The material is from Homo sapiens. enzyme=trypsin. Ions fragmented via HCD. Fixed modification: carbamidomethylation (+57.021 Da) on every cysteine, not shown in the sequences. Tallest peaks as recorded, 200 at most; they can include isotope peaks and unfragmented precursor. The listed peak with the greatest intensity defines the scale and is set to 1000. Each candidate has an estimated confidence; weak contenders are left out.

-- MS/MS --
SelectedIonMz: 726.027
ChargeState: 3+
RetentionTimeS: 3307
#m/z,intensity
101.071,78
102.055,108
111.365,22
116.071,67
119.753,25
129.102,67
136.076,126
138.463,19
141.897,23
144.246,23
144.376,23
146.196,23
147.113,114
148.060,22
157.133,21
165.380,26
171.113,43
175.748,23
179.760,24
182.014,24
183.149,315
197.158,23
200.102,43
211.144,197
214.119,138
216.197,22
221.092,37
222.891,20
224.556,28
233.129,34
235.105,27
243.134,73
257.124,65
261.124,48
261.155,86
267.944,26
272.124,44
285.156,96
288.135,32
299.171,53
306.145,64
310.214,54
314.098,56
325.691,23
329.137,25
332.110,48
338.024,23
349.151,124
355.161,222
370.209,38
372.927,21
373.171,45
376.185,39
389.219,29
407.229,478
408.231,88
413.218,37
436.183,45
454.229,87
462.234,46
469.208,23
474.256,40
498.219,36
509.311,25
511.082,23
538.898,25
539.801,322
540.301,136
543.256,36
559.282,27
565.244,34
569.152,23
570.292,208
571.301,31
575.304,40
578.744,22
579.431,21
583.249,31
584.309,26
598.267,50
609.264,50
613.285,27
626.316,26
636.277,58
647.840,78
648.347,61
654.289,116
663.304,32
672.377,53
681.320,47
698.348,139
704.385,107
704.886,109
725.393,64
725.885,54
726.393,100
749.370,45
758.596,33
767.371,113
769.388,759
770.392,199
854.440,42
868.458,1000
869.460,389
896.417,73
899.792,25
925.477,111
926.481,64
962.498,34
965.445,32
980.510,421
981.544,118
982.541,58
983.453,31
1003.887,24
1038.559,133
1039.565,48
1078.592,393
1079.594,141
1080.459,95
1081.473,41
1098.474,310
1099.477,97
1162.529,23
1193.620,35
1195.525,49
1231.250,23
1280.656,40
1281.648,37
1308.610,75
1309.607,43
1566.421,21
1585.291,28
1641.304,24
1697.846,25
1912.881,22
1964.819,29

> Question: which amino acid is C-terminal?
K, lysine.

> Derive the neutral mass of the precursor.
2175.059 Da; that is (m/z − 1.00728) times 3.

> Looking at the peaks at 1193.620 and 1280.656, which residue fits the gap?
The peaks are 87.036 apart, matching serine (S) with residue mass 87.032.

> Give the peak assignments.
147.11 [y1] | 407.23 [y3] | 570.29 [y4] | 698.35 [y5] | 769.39 [y6] | 868.46 [y7] | 981.54 [y8] | 1078.59 [y9] | 539.80 [y9²⁺] | 1193.62 [y10] | 1280.66 [y11] | 221.09 [b2] | 349.15 [b3] | 436.18 [b4] | 583.25 [b5] | 654.29 [b6] | 767.37 [b7] | 896.42 [b8] | 983.45 [b9] | 1098.47 [b10] | 1195.53 [b11] | 1308.61 [b12] | 129.10 [y1-H2O] | 389.22 [y3-H2O] | 681.32 [y5-NH3] | 565.24 [b5-H2O] | 636.28 [b6-H2O] | 965.45 [b9-H2O] | 1080.46 [b10-H2O] | 171.11 [int VA] | 183.15 [int PI-CO] | 200.10 [int AQ] | 211.14 [int PI] | 233.13 [int YP-CO] | 235.11 [int SF] | 243.13 [int LE] | 261.12 [int YP] | 288.14 [int SFA-H2O] | 299.17 [int VAQ] | 306.15 [int SFA] | 310.21 [int PIV] | 314.10 [int ESD-H2O] | 332.11 [int ESD] | 462.23 [int VAQY] | 509.31 [int PIVAQ] | 101.07 [immonium Q] | 102.06 [immonium E] | 136.08 [immonium Y] | 408.23 [y3 M+1] | 540.30 [y9²⁺ M+1] | 571.30 [y4 M+1] | 770.39 [y6 M+1] | 869.46 [y7 M+1] | 982.54 [y8 M+1] | 1079.59 [y9 M+1] | 1099.48 [b10 M+1] | 1281.65 [y11 M+1] | 1309.61 [b12 M+1]

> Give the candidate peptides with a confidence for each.
YGQSFALESDPIVAQYPYK - almost certain, 99%

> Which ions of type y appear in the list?
y1, y3, y4, y5, y6, y7, y8, y9, y10 and y11.

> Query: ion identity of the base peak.
m/z 868.458 is y7: the last 7 residues (VAQYPYK), charge 1+.

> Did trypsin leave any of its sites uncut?
It has none.